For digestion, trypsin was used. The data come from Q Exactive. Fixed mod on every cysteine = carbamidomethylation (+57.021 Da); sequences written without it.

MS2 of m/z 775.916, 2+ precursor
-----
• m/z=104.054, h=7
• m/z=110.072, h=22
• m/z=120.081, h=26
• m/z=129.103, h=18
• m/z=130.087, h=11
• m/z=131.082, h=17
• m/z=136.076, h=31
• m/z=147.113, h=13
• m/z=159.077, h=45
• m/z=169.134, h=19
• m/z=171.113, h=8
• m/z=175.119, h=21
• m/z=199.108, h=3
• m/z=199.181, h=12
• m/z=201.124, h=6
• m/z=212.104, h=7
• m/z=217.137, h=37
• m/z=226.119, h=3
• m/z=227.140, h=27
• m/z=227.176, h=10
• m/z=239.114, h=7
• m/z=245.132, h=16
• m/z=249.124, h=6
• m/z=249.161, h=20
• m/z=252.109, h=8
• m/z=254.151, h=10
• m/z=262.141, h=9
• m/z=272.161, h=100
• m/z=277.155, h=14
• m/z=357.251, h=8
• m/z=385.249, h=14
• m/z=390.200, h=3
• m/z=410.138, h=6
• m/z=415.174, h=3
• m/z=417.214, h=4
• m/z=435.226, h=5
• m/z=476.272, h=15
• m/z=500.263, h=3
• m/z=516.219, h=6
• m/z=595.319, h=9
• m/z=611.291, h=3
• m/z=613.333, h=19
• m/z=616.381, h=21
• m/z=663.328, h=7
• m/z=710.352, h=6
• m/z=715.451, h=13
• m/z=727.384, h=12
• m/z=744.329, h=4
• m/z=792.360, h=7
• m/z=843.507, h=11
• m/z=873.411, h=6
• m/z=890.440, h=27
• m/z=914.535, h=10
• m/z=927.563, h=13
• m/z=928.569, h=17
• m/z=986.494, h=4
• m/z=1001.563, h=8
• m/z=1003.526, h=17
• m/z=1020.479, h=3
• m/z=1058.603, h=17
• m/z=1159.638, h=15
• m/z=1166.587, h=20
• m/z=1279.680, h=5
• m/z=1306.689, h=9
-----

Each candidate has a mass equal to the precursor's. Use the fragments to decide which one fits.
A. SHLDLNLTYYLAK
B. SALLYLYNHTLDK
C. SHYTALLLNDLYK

Which one? B, SALLYLYNHTLDK. Matched ions (b and y): 1 for A, 12 for B and 1 for C.

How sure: 99%
Annotation:
y1 147.113
y2 262.141
y4 476.272
y5 613.333
y6 727.384
y7 890.440
y8 1003.526
y9 1166.587
y10 1279.680
b2 159.077
b3 272.161
b4 385.249
y1-H2O 129.103
y1-NH3 130.087
y5-H2O 595.319
y6-NH3 710.352
y7-NH3 873.411
y8-NH3 986.494
b3-H2O 254.151
a2 131.082
a4 357.251
int. LL-CO 199.181
int. LL 227.176
int. HT 239.114
int. LY-CO 249.161
int. NH 252.109
int. LY 277.155
int. YNH 415.174
int. YNHT 516.219
Imm-H 110.072
Imm-Y 136.076